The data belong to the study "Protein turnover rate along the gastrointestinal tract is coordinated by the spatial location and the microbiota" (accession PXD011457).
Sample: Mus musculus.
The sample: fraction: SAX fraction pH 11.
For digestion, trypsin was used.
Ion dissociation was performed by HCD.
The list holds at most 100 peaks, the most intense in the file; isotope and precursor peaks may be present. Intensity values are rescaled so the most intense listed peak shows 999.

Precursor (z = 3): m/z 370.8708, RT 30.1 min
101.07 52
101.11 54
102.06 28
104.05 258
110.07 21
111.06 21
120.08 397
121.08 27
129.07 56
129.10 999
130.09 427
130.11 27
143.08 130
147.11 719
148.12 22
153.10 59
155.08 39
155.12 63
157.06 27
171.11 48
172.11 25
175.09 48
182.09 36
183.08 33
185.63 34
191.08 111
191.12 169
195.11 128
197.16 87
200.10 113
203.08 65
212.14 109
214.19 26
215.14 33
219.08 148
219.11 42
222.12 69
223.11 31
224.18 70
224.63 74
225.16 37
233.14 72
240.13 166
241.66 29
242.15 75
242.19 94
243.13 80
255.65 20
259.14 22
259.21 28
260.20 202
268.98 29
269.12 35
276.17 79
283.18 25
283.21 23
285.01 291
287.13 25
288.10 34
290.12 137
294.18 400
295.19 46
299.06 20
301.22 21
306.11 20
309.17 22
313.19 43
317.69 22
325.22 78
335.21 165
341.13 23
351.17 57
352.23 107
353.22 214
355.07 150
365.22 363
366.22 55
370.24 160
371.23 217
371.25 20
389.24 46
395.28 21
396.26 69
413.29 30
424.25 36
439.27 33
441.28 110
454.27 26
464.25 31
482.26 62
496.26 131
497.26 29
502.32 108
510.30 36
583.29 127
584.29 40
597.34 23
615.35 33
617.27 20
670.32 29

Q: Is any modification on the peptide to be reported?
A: Modifications to report: none.

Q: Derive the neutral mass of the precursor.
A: It comes to 1109.591 Da, via (m/z − 1.00728) × 3.

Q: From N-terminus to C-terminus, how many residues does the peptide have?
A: Number of residues: 10.

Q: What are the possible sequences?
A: KIQASSMAFK
Assignment confidence: almost certain
Other candidates: nothing close

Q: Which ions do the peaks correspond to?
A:
147.11  y1
294.18  y2
365.22  y3
496.26  y4
583.29  y5
670.32  y6
242.19  b2
185.63  b3(2+)
441.28  b4
615.35  b6
129.10  y1-H2O
130.09  y1-NH3
276.17  y2-H2O
224.18  b2-H2O
225.16  b2-NH3
352.23  b3-H2O
353.22  b3-NH3
424.25  b4-NH3
212.14  b4-H2O(2+)
510.30  b5-H2O
255.65  b5-H2O(2+)
597.34  b6-H2O
101.11  a1
214.19  a2
413.29  a4
172.11  int. QA-CO
175.09  int. MA-CO
191.08  int. SM-CO
191.12  int. AF-CO
200.10  int. QA
203.08  int. MA
219.08  int. SM
219.11  int. AF
242.15  int. IQ
269.12  int. QAS-H2O
287.13  int. QAS
288.10  int. SSM-H2O
290.12  int. SMA
306.11  int. SSM
313.19  int. IQA
101.07  immonium Q
104.05  immonium M
120.08  immonium F
121.08  immonium F isotope
130.11  y1-H2O isotope
148.12  y1 isotope
295.19  y2 isotope
366.22  y3 isotope
497.26  y4 isotope
584.29  y5 isotope

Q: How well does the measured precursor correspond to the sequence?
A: Against the calculated m/z of 370.8707, the error is +0.2 ppm.